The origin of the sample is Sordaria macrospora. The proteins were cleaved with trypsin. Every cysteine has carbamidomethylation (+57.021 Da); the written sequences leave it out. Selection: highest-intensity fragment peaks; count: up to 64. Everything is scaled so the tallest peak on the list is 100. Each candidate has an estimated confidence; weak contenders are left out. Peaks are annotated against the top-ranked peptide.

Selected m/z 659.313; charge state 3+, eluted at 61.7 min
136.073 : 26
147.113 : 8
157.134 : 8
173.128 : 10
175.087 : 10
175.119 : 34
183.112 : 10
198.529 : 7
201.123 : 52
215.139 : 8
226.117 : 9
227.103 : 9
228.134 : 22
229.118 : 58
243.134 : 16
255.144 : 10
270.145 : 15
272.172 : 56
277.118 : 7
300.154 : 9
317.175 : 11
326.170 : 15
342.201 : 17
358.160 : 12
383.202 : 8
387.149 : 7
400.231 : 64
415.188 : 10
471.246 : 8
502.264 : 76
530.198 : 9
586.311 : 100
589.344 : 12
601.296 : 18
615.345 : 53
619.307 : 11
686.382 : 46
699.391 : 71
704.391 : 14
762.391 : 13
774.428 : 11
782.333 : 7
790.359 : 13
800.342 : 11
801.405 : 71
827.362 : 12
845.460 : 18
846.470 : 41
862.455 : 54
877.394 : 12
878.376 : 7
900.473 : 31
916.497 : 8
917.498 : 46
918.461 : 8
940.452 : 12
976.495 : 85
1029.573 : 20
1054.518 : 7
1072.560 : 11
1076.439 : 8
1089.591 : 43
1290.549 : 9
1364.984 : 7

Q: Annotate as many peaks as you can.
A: 175.119 y1, 255.144 y2-NH3, 272.172 y2, 300.154 internal DAI, 358.160 internal EEV, 383.202 y3-H2O, 387.149 b4, 502.264 y4, 615.345 y5, 686.382 y6, 782.333 b8-H2O, 800.342 b8, 801.405 y7, 900.473 y8, 1076.439 b10, 1290.549 b12

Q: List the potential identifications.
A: AGEEVNAEFEVDAITEPR, probability 99%
Probable second peptide in the scan: EVINYIWPQR (2+), giving 229.118 b2, 342.201 b3, 400.231 y3, 586.311 y4, 619.307 b5, 699.391 y5, 862.455 y6, 976.495 y7